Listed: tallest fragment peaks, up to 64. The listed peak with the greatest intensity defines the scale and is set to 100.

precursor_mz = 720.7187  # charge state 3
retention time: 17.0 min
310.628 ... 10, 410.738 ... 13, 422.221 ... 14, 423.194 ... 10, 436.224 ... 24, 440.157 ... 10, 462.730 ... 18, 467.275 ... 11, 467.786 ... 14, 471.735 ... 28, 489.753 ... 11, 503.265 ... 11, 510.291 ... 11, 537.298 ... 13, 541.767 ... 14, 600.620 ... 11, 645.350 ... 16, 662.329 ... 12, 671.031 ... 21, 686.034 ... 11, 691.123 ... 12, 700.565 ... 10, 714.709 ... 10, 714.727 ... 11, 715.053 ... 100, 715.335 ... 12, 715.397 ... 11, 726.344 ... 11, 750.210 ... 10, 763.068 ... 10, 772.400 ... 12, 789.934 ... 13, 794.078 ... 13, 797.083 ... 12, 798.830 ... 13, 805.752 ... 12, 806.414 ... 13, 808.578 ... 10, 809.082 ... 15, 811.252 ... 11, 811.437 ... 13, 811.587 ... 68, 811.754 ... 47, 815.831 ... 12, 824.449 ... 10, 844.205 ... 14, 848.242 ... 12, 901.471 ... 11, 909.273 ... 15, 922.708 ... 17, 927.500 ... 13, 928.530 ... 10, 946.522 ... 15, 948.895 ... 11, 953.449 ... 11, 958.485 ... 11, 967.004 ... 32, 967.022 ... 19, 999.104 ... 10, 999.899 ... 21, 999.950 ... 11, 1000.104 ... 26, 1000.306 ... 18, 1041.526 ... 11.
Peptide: QVKGGSQGEAVGELPRGKLYS
Confidence: 0.90
Modifications: none
Monoisotopic mass: 2159.1335 Da
Explained intensity: 29%
Bond coverage: 8 of 20
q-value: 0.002
Taxon: Mus musculus
Observed mass: 2159.134 Da
Ions assigned:
410.738,y7++
436.224,b9++
462.730,b10-H2O++
467.275,y8++
471.735,b10++
510.291,y4
662.329,b14-NH3++
714.709,p-H2O+++
715.053,p-NH3+++
946.522,b19++
958.485,y19-NH3++
967.004,y19++
1041.526,b11

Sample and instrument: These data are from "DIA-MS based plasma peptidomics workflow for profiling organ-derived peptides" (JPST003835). The specimen is from Mus musculus. Sample details: material: hippocampus; extract: endogenous peptide extract. Note that the peptides were measured with no protease digestion. Spectra were acquired on timsTOF HT.